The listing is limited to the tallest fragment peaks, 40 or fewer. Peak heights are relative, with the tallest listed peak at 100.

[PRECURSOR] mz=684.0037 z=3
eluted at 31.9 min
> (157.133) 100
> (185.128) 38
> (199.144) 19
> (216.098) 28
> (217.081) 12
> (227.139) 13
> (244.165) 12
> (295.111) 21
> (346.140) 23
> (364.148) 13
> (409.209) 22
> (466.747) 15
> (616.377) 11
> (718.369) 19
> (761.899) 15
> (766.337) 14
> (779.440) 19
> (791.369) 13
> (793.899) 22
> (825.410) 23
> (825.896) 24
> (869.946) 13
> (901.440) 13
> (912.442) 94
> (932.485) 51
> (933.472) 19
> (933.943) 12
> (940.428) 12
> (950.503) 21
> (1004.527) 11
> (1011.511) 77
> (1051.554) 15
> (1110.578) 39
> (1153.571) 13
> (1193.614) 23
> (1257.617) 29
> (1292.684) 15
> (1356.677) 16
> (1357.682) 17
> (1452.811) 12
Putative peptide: ALSQFM[Oxidation]VM[Oxidation]VVSSNSKFDK
Posterior probability: 99%
Calculated monoisotopic mass: 2048.9911 Da | Precursor error: -0.9 ppm | Intensity explained: 65% | Source protein: Cytochrome-c peroxidase (Fjoh_5007, A5F9V9) | Taxon: Flavobacterium johnsoniae
Marked peaks:
m/z 157.133: a2+
m/z 185.128: b2+
m/z 199.144: internal VV
m/z 216.098: internal SQ
m/z 244.165: a3+
m/z 295.111: internal FM[Oxidation]
m/z 409.209: y3+
m/z 793.899: y14-CH4SO++
m/z 825.410: y7+
m/z 825.896: y14++
m/z 912.442: y8+
m/z 940.428: b8+
m/z 1011.511: y9+
m/z 1110.578: y10+
m/z 1193.614: y11-CH4SO+
m/z 1257.617: y11+
m/z 1292.684: y12-CH4SO+
m/z 1356.677: y12+
m/z 1357.682: y12+ 13C

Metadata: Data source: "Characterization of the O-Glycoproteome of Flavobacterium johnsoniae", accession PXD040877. Sample origin: Flavobacterium johnsoniae UW101. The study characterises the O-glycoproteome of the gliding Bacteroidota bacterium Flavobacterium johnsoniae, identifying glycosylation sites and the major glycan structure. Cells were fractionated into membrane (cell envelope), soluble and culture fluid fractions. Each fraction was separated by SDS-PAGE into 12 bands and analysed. Sample conditions: strain: UW101; extract: SDS-PAGE gel bands, trypsin digest. The digest was prepared with trypsin. The peptides were measured on Orbitrap Fusion Lumos.